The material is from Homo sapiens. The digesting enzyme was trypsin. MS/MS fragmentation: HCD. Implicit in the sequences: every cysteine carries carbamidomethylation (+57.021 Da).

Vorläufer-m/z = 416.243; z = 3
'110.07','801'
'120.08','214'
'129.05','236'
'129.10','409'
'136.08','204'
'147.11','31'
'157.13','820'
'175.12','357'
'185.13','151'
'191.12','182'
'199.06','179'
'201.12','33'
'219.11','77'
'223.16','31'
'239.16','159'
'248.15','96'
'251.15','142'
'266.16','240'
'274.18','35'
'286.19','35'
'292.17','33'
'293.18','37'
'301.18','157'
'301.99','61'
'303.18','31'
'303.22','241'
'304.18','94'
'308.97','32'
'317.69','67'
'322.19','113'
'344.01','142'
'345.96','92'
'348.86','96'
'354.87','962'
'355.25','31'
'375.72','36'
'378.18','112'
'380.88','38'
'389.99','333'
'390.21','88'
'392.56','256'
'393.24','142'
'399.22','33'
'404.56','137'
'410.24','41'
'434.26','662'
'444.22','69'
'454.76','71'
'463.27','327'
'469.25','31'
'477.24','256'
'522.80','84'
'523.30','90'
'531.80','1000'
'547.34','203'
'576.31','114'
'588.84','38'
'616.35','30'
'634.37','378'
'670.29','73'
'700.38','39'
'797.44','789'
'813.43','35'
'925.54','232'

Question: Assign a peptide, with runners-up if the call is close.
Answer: ALHKYSLMKR
Conf.: confident, 99%

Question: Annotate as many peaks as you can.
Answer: 110.07 (immonium H), 136.08 (immonium Y), 157.13 (a2), 175.12 (y1), 185.13 (b2), 201.12 (internal-SL), 223.16 (internal-LH-CO), 251.15 (internal-LH), 266.16 (internal-HK), 274.18 (y4²⁺), 286.19 (y2-NH3), 303.22 (y2), 304.18 (b3-H2O), 317.69 (y5²⁺), 322.19 (b3), 354.87 (y8³⁺), 392.56 (y9³⁺), 399.22 (y6²⁺), 410.24 (precursor-H2O³⁺), 434.26 (y3), 454.76 (y7-NH3²⁺), 463.27 (y7²⁺), 522.80 (y8-H2O²⁺), 523.30 (y8-H2O²⁺ isotope), 531.80 (y8²⁺), 547.34 (y4), 634.37 (y5), 700.38 (b6), 797.44 (y6), 925.54 (y7)